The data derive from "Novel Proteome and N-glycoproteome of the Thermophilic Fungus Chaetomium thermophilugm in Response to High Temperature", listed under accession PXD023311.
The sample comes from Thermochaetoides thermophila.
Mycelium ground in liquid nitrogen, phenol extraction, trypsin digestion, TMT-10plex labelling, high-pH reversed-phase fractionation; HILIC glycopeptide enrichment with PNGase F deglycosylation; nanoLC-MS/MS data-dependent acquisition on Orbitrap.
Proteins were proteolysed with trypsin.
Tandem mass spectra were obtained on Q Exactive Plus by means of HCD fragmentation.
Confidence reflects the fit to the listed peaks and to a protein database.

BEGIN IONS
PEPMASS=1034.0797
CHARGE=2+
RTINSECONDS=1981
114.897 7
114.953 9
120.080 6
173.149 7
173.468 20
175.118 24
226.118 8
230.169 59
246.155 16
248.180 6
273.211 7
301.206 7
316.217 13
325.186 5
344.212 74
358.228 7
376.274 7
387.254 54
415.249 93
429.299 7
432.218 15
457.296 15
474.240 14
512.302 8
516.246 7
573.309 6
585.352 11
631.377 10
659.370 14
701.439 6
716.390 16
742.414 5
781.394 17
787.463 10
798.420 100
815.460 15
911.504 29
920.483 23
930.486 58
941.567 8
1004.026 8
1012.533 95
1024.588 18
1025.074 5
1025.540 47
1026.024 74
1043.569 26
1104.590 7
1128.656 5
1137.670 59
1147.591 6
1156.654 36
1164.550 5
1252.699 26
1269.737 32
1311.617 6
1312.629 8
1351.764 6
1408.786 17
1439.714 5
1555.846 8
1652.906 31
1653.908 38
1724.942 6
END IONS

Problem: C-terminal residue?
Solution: R, arginine.

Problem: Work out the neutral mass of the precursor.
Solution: 2066.145 Da, the result of (m/z minus 1.00728) times 2.

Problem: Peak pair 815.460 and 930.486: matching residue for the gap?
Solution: The two peaks differ by 115.026; this matches aspartate (D), residue mass 115.027.

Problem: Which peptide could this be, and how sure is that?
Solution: [TMT6plex]-NAPFGVDLLLPQVGGNAR
ID confidence: 99%
Alternative assignments: none

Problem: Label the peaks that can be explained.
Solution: 120.080: Imm-F | 175.118: y1 | 226.118: int(PQ) | 230.169: tag ion | 246.155: y2 | 316.217: a1 | 325.186: int(PQV) | 344.212: b1 | 387.254: a2 | 415.249: b2 | 474.240: y5 | 512.302: b3 | 516.246: int(PFGVD) | 573.309: y6 | 631.377: a4 | 659.370: b4 | 716.390: b5 | 781.394: y8-NH3 | 787.463: a6 | 798.420: y8 | 815.460: b6 | 911.504: y9 | 930.486: b7 | 1024.588: y10 | 1025.074: parent-H2O++ | 1043.569: b8 | 1128.656: a9 | 1137.670: y11 | 1156.654: b9 | 1252.699: y12 | 1269.737: b10 | 1351.764: y13 | 1408.786: y14 | 1555.846: y15 | 1652.906: y16 | 1653.908: y16 isotope

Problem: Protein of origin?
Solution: 2-nitropropane dioxygenase-like protein (CTHT_0038630, G0S8M6, Chaetomium thermophilum), residues 72 to 89.